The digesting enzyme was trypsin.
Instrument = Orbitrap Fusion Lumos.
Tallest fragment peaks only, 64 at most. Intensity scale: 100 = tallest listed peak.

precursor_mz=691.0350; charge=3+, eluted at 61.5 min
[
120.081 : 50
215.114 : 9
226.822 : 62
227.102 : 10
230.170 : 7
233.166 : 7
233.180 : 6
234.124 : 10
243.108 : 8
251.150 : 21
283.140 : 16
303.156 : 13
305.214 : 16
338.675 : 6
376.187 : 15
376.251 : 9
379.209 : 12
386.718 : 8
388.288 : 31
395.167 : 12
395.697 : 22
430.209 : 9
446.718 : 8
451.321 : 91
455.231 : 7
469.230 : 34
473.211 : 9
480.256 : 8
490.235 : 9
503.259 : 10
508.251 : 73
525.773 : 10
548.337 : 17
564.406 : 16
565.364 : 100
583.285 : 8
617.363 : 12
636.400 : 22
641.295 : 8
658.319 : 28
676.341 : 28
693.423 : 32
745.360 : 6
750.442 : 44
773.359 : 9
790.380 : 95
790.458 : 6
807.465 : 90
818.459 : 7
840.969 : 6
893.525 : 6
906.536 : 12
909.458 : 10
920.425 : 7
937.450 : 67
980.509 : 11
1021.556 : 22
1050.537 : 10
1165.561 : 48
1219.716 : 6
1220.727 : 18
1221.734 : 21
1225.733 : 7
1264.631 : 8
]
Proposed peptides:
#1 LHGAEPANFLDVGGGANK[TMTpro]	confident
Mods: a TMTpro tag on K18; Formula: C85[13C]7H144N24[15N]2O28; Calculated mass: 2070.0819 Da; Error: +0.6 ppm; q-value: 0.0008; Protein match: Succinate--CoA ligase [ADP-forming] subunit beta (sucC, Q6MGW1); Location: 278-295; Neutral mass: 2070.083 Da; Order taken from the database: L1-H2, G3-A4
Fragment matches:
[
120.081 : 50 = imm F
215.114 : 9 = n/a
226.822 : 62 = n/a
227.102 : 10 = EP internal
230.170 : 7 = n/a
233.166 : 7 = n/a
233.180 : 6 = n/a
234.124 : 10 = n/a
243.108 : 8 = GAN internal
251.150 : 21 = b2
283.140 : 16 = PAN internal
303.156 : 13 = b6 2+
305.214 : 16 = tag ion
338.675 : 6 = b7 2+
376.187 : 15 = FLD internal
376.251 : 9 = n/a
379.209 : 12 = b4
386.718 : 8 = n/a
388.288 : 31 = n/a
395.167 : 12 = HGAE internal
395.697 : 22 = b8 2+
430.209 : 9 = PANF internal
446.718 : 8 = n/a
451.321 : 91 = y1
455.231 : 7 = n/a
469.230 : 34 = b9 2+
473.211 : 9 = n/a
480.256 : 8 = a5
490.235 : 9 = n/a
503.259 : 10 = n/a
508.251 : 73 = b5
525.773 : 10 = b10 2+
548.337 : 17 = y2-NH3
564.406 : 16 = n/a
565.364 : 100 = y2
583.285 : 8 = b11 2+
617.363 : 12 = n/a
636.400 : 22 = y3
641.295 : 8 = n/a
658.319 : 28 = PANFLD internal
676.341 : 28 = b7
693.423 : 32 = y4
745.360 : 6 = b16-NH3 2+
750.442 : 44 = y5
773.359 : 9 = b8-NH3
790.380 : 95 = b8
790.458 : 6 = n/a
807.465 : 90 = y6
818.459 : 7 = n/a
840.969 : 6 = n/a
893.525 : 6 = n/a
906.536 : 12 = y7
909.458 : 10 = a9
920.425 : 7 = b9-NH3
937.450 : 67 = b9
980.509 : 11 = n/a
1021.556 : 22 = y8
1050.537 : 10 = b10
1165.561 : 48 = b11
1219.716 : 6 = n/a
1220.727 : 18 = n/a
1221.734 : 21 = n/a
1225.733 : 7 = n/a
1264.631 : 8 = b12
]